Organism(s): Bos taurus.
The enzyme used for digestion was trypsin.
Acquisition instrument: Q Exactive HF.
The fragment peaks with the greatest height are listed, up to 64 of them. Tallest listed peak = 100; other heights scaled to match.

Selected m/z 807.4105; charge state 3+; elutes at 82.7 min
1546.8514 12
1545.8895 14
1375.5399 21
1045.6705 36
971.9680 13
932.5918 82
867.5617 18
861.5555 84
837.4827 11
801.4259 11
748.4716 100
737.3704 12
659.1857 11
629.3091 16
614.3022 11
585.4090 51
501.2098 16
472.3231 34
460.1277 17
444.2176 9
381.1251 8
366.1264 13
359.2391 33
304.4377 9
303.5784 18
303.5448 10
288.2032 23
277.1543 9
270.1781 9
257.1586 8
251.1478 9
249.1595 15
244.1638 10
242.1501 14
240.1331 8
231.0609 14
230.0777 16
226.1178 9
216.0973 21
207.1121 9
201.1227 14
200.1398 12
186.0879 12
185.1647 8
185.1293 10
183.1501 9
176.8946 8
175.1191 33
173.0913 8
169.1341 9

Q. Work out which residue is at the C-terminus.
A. That is arginine (R).

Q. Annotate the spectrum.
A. 175.12 (y(1)), 288.20 (y(2)), 359.24 (y(3)), 472.32 (y(4)), 585.41 (y(5)), 748.47 (y(6)), 861.56 (y(7)), 932.59 (y(8)), 1045.67 (y(9)), 1545.89 (y(14)), 837.48 (y(15)²⁺), 231.06 (b(2)), 460.13 (b(4)), 1375.54 (b(13)), 659.19 (b(6)-NH3), 185.13 (LA internal), 186.09 (GQ internal), 200.14 (AK internal), 230.08 (DN internal), 242.15 (QL internal), 249.16 (LY-CO internal), 277.15 (LY internal), 501.21 (PSMGQ internal)

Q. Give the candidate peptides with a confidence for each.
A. DDNDSEAKPSMGQLALYLLALR
ID confidence: 99%
Not ruled out: none in contention

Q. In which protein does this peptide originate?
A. Transcobalamin-2 (TCN2, Q9XSC9), residues 92 to 113.